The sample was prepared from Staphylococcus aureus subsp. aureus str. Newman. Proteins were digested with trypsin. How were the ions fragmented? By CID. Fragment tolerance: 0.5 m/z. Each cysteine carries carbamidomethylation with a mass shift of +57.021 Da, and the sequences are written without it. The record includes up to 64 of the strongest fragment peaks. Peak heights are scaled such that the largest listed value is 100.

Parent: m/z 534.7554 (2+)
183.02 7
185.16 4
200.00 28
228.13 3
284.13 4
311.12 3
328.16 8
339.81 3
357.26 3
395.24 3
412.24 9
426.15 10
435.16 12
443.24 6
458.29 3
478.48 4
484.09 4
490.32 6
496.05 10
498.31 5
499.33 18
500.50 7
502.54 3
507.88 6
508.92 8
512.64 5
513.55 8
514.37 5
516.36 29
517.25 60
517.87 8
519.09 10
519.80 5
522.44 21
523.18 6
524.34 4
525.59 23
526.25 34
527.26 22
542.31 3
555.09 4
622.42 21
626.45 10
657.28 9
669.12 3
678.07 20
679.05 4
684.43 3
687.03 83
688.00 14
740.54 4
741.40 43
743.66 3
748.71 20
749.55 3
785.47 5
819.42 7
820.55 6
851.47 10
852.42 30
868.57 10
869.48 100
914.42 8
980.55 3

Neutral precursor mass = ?
From (m/z − 1.00728) × 2 we get 1067.496 Da.

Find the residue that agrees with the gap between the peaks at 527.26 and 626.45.
The residue matching the gap of 99.19 is valine (V), residue mass 99.07.

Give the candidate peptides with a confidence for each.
{"AQQDVDQEK(+8.01)": "confident, 99%"}

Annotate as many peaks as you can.
- 284.13: y2 +EK(+8.01)
- 412.24: y3 +Q
- 527.26: y4 +D
- 626.45: y5 +V
- 741.40: y6 +D
- 869.48: y7 +Q
- 435.16: y7^2
- 499.33: y8^2 +Q
- 200.00: b2 +AQ
- 328.16: b3 +Q
- 443.24: b4 +D
- 542.31: b5 +V
- 657.28: b6 +D
- 785.47: b7 +Q
- 914.42: b8 +E
- 395.24: y3-NH3
- 851.47: y7-H2O
- 852.42: y7-NH3
- 183.02: b2-NH3
- 311.12: b3-NH3
- 426.15: b4-NH3
- 526.25: precursor-H2O^2